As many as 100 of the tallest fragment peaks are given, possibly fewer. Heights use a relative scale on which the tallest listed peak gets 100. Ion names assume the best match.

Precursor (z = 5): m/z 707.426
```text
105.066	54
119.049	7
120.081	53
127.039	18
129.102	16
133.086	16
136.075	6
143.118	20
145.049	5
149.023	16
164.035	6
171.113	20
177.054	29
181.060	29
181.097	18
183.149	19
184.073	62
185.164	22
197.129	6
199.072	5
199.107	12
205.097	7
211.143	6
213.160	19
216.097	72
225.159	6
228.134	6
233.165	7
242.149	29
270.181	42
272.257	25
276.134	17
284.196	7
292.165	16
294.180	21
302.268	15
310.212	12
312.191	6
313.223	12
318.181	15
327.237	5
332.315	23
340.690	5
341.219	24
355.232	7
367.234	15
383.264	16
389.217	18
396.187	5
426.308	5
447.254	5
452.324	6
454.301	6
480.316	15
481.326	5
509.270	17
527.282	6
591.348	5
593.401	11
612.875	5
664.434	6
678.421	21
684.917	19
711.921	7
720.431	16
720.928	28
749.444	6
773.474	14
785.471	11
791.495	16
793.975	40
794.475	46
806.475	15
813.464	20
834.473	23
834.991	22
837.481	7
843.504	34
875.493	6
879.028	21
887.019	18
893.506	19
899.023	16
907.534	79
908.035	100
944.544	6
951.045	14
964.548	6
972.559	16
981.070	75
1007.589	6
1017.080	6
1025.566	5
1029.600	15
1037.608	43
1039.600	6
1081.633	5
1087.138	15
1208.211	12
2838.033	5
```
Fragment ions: {"684.92": "y12++", "720.43": "y13++", "793.98": "y14++", "843.50": "y15++", "879.03": "y16++", "907.53": "y17++", "981.07": "y18++", "1037.61": "y19++", "1087.14": "y20++", "216.10": "b2", "527.28": "b5", "893.51": "b9", "129.10": "y1-H2O", "711.92": "y13-NH3++", "834.99": "y15-NH3++", "899.02": "y17-NH3++", "972.56": "y18-NH3++", "199.07": "b2-NH3", "396.19": "b4-H2O", "509.27": "b5-H2O", "875.49": "b9-H2O", "228.13": "internal GAV", "242.15": "internal IAG", "270.18": "internal IVG", "276.13": "internal FGA", "284.20": "internal GII", "294.18": "internal PTI-H2O", "310.21": "internal PIV", "312.19": "internal PTI", "318.18": "internal LFG", "341.22": "internal AGLV", "355.23": "internal GIIA", "367.23": "internal PIVG", "383.26": "internal IVGI", "389.22": "internal LFGA", "480.32": "internal PIVGI", "593.40": "internal PIVGII", "120.08": "imm(F)", "794.48": "y14++ M+1", "908.04": "y17++ M+1"}
Candidates, best first: {"SQPTIPIVGIIAGLVLFGAVFAGAVVAAVRWRRK": "probable, 90%"}
Modifications: none
Molecular formula: C167H274N46O38
Observed mass: 3532.094 Da
Residues whose order the peaks leave open: S1-Q2, P3-I5, P6-G9, I10-L14, G23-K34

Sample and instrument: The sample originates from Homo sapiens. The sample: strain: EBV-transformed B-lymphoblastoid cell line; material: cells; medium: RPMI with 10% fetal calf serum; extract: HLA-DQ bound peptides, anti-DQ affinity purification and acid elution; method: nano-LC C18, Q Exactive data-dependent acquisition, positive mode. Fragmentation mode: HCD.